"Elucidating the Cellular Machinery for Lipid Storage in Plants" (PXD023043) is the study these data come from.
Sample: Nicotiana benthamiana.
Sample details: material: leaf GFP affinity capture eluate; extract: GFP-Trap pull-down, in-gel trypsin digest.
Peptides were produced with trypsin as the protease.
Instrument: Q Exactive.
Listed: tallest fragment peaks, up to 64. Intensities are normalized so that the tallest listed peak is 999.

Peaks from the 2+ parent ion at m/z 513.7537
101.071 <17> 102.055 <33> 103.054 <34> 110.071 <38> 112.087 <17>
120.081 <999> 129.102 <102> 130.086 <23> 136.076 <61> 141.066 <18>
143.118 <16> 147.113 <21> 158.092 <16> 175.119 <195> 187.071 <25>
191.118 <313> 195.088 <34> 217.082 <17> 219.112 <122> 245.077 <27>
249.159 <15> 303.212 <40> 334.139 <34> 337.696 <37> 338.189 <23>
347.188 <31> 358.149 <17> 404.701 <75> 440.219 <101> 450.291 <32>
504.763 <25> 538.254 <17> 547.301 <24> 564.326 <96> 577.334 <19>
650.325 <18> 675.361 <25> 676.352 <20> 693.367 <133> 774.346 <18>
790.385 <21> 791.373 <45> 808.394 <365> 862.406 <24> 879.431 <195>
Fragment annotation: 175.119 = y1 +R, 303.212 = y2 +K, 564.326 = y4 +NF, 693.367 = y5 +E, 347.188 = y5++, 808.394 = y6 +D, 404.701 = y6++, 879.431 = y7 +A, 440.219 = y7++, 219.112 = b2 +FA, 334.139 = b3 +D, 158.092 = y1-NH3, 547.301 = y4-NH3, 675.361 = y5-H2O, 790.385 = y6-H2O, 791.373 = y6-NH3, 862.406 = y7-NH3, 191.118 = a2, 187.071 = internal-AD, 217.082 = internal-DE-CO, 245.077 = internal-DE, 102.055 = imm. E, 112.087 = imm. R-NH3, 120.081 = imm. F
Suggested sequence: FADENFKR
Match confidence: 99%
Modified residues: none; Chemical formula: C46H67N13O14; Calculated monoisotopic mass: 1025.4930 Da; Error: -0.2 ppm; Explained intensity: 83%; Bond coverage: 6 of 7; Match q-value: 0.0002; Precursor neutral mass: 1025.493 Da; Order not shown by the fragments: N5-F6